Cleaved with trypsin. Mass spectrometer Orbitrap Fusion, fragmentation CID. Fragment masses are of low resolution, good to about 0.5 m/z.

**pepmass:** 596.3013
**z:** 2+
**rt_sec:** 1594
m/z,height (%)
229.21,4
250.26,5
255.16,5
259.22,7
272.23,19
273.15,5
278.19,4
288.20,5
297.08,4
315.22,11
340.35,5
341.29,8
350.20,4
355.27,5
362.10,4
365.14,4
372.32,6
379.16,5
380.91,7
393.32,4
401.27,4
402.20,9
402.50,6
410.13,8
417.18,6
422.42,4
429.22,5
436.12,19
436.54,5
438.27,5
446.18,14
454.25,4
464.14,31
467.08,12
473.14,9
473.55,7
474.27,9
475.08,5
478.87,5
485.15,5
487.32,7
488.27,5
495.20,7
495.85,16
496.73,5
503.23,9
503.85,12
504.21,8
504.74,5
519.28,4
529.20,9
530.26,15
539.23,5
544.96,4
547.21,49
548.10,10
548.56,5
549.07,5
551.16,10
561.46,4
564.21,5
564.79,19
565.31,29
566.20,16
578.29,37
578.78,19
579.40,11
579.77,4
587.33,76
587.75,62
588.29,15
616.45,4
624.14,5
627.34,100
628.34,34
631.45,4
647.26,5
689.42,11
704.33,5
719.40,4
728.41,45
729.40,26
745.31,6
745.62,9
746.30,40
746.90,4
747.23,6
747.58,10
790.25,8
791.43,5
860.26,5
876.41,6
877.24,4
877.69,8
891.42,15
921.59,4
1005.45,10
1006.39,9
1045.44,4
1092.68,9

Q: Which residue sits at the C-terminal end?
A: K, lysine.

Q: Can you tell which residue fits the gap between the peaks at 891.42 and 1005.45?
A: Between the peaks lies a gap of 114.03, matching asparagine (N), for which the residue mass is 114.04.

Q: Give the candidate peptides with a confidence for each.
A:
1. VSNYTPGASPAK: 99%

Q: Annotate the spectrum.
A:
315.22  y3
402.20  y4
436.12  a4
446.18  b4-18
464.14  b4
473.14  y5
503.23  y10(2+)
530.26  y6
547.21  b5-18 or y11(2+)
565.31  b5
587.33  prec-18(2+)
627.34  y7
628.34  y7 M+1
719.40  b7
728.41  y8
729.40  y8 M+1
891.42  y9
1005.45  y10
1045.44  b11

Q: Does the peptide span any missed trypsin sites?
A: None.